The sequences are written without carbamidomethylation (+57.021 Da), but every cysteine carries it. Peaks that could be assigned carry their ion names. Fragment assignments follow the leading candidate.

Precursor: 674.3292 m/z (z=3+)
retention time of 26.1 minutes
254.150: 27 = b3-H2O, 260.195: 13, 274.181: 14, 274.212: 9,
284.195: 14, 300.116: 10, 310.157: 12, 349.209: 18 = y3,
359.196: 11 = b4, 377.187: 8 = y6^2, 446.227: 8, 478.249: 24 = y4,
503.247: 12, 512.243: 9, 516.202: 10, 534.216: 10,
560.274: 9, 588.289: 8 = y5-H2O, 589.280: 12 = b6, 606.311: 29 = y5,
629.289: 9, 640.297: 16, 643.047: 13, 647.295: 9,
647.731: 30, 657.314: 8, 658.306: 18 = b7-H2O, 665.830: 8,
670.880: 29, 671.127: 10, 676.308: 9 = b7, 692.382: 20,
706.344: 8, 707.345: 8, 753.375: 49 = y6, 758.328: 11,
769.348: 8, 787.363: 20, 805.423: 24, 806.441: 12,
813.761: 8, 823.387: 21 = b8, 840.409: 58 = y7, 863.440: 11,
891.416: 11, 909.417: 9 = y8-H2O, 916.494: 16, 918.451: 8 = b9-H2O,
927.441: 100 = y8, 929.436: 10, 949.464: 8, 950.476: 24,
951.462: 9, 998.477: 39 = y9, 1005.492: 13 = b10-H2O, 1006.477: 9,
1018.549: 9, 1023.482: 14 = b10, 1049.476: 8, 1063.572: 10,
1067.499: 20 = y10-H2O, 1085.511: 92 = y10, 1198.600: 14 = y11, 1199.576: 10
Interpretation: ASLSTESFISASSFQETTK
Chance of being right: 99%
Lower-ranked matches: none
Modifications: none
Monoisotopic mass: 2019.9637 Da
Precursor mass error: +1.0 ppm
Share of listed intensity explained: 54%
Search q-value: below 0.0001
Precursor neutral mass: 2019.966 Da
Residues whose order the peaks leave open: A1-S4, T5-E6, T17-K19

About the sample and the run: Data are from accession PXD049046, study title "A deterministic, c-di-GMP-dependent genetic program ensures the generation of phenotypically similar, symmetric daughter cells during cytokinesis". Species of origin: Myxococcus xanthus. Proteins were subjected to digestion with trypsin. Spectra from Orbitrap Exploris 480, fragmentation method HCD.